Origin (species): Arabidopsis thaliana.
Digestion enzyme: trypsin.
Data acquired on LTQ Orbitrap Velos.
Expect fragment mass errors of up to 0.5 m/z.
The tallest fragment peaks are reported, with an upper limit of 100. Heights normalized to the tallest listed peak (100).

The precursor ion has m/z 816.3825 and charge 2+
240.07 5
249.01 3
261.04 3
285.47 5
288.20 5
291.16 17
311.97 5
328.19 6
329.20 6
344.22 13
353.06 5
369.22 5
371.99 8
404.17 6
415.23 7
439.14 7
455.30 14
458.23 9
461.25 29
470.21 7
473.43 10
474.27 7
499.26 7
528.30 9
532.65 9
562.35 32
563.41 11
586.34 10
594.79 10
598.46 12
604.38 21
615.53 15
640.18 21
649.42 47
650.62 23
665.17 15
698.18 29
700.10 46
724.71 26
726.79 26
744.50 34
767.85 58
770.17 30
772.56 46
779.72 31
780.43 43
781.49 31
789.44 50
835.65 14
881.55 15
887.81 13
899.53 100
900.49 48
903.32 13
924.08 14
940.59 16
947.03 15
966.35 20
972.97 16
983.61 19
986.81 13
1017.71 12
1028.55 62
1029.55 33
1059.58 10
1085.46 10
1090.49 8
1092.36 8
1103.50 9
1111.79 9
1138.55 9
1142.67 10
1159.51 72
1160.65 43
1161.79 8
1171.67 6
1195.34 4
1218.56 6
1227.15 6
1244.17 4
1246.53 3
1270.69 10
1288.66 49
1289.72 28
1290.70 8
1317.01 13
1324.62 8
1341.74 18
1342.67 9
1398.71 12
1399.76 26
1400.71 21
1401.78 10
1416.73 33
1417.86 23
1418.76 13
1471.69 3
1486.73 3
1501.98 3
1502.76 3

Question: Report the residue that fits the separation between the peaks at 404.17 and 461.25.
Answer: A residue mass of 57.02, that of glycine (G), matches the observed gap of 57.08.

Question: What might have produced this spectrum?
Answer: SKQEMESYSTGLGSK
Probability: 0.99

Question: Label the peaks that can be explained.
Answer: [(291.16, "y3"), (344.22, "b3"), (404.17, "y4"), (455.30, "b4-H2O"), (461.25, "y5"), (473.43, "b4"), (562.35, "y6"), (563.41, "y6+i"), (586.34, "b5-H2O"), (604.38, "b5"), (649.42, "y7"), (650.62, "y7+i"), (700.10, "b13^2 or y13-H2O^2"), (899.53, "y9"), (900.49, "y9+i"), (966.35, "b8-NH3"), (983.61, "b8"), (1028.55, "y10"), (1029.55, "y10+i"), (1159.51, "y11"), (1160.65, "y11+i"), (1171.67, "b10"), (1288.66, "y12"), (1289.72, "y12+i"), (1324.62, "b12-NH3"), (1341.74, "b12"), (1342.67, "b12+i"), (1398.71, "b13"), (1416.73, "y13"), (1417.86, "y13+i")]